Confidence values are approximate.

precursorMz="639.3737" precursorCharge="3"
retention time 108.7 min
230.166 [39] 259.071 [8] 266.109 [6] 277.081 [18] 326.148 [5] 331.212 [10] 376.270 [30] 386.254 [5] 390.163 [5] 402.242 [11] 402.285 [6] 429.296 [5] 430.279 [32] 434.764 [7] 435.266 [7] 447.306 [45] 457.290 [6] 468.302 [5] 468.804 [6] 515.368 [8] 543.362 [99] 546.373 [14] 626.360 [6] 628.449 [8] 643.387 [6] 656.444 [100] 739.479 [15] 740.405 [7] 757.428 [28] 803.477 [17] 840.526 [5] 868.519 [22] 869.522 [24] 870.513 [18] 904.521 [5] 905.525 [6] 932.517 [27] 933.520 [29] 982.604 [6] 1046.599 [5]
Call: (+229.16)-ISIPVDMVSINAAK(+229.16)
Confidence in the match: fairly confident
Elemental formula: C80[13C]8H152N18[15N]2O24S
Mass error: -11.8 ppm
Matched intensity: 40%
Backbone bonds with an ion: 5 of 13
Protein: Nebulin (Neb, A0A571BF58)
Protein positions: 4539-4552
Species: Mus musculus
Measured neutral mass: 1915.099 Da
Peak identities: y1 376.270; y2 447.306; b2 430.279; b3 543.362; b5 739.479; y2-18 429.296; a2 402.285; a3 515.368; tag ion 230.166

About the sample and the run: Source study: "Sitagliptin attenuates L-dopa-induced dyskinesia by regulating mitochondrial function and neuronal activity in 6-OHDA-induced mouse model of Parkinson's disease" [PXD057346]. Organism: Mus musculus. Recorded for this sample: run type: fraction series; material: striatum; mixed conditions: vehicle + L-dopa and sitagliptin + L-dopa; fraction: fraction 11. The enzyme used for digestion was trypsin. MS instrument: Orbitrap Exploris 240 | fragmentation: HCD.